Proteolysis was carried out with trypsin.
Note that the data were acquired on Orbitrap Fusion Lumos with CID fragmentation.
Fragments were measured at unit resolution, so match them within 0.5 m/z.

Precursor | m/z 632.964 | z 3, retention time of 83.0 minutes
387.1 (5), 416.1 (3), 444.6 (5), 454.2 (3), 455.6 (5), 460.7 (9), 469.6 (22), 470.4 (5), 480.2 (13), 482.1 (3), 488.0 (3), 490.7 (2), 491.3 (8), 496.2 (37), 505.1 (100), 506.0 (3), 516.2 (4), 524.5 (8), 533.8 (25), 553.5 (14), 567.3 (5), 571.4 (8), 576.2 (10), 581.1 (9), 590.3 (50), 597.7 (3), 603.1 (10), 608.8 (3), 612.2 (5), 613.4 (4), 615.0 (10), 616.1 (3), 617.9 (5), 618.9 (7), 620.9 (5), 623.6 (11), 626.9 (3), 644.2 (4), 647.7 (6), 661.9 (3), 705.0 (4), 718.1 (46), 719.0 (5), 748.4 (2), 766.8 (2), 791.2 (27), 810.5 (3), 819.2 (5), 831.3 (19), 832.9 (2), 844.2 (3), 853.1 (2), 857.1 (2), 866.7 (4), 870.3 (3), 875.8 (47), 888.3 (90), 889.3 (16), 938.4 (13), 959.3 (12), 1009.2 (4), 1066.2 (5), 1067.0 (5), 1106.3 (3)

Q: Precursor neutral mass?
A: 1895.870 Da, where the mass equals 3 times (m/z − 1.00728).

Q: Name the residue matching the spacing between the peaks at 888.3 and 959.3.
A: Subtraction gives 71.0, which matches the residue mass of alanine (A) (71.0).

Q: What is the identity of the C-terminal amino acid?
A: Lysine, written K.

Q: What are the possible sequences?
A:
1. RAFEGTEFAGLDDC(nem)LK, 99%

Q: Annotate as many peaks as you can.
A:
460.7 → b8-H2O++
469.6 → b8++
480.2 → y8++
496.2 → b9-H2O++
505.1 → b9++
533.8 → b10++
553.5 → y9++
590.3 → b11++
603.1 → y4
644.2 → b6-H2O
647.7 → b12++
718.1 → y5
719.0 → y5 isotope
791.2 → b7
831.3 → y6
870.3 → y7-H2O
875.8 → b15++
888.3 → y7
889.3 → y7 isotope
938.4 → b8
959.3 → y8
1106.3 → y9

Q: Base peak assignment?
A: m/z 505.1 represents b9++, namely the first 9 residues (RAFEGTEFA), charge 2+.